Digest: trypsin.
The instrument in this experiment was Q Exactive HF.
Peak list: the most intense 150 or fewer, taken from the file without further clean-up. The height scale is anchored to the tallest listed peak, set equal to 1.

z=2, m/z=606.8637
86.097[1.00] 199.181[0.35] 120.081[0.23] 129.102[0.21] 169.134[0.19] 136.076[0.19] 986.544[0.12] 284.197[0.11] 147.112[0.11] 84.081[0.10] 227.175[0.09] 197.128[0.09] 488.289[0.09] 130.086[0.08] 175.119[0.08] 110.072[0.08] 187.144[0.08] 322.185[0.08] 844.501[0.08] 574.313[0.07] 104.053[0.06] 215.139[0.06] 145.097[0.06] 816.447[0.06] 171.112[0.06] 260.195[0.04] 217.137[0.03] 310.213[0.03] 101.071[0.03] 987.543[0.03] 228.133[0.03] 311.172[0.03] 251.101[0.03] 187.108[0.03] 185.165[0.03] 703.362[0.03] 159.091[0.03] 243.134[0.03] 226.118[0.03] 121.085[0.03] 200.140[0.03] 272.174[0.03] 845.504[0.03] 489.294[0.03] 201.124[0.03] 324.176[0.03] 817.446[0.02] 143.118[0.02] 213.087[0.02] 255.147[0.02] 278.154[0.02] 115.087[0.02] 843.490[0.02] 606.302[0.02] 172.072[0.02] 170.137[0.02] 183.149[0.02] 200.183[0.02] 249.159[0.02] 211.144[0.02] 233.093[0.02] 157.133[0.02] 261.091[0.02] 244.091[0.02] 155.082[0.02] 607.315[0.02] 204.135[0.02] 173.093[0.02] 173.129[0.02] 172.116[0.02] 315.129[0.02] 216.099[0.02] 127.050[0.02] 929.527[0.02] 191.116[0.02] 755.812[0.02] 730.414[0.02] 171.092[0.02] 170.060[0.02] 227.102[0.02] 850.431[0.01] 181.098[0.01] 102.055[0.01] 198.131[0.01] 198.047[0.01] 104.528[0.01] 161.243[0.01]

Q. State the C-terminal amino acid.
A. Lysine, K.

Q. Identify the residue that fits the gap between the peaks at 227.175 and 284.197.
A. The gap comes to 57.022. The residue that fits is glycine (G), residue mass 57.021.

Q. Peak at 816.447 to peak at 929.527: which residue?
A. That is a gap of 113.080, so it matches leucine or isoleucine (L/I) (residue mass 113.084).

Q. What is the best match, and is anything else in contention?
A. IIGLLEANELK
Assignment confidence: high, 99%
Lower-ranked matches: nothing close

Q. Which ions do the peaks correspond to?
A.
84.08	Imm-K-NH3
86.10	Imm-L/I
102.06	Imm-E
129.10	y1-H2O
130.09	y1-NH3
143.12	int IG-CO
147.11	y1
171.11	int IG
172.12	int IG iso1
199.18	a2
200.18	a2 iso1
215.14	int LE-CO
216.10	int NE-CO
227.18	b2
243.13	int LE
244.09	int NE
260.20	y2
284.20	b3
315.13	int EAN
574.31	y5
703.36	y6
816.45	y7
817.45	y7 iso1
929.53	y8
986.54	y9
987.54	y9 iso1

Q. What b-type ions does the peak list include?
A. b2 and b3.

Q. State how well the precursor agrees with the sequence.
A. The error is +0.3 ppm, given a calculated m/z of 606.8635.

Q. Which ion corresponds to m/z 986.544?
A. At m/z 986.544: y9, corresponding to the last 9 residues (GLLEANELK), charge 1+.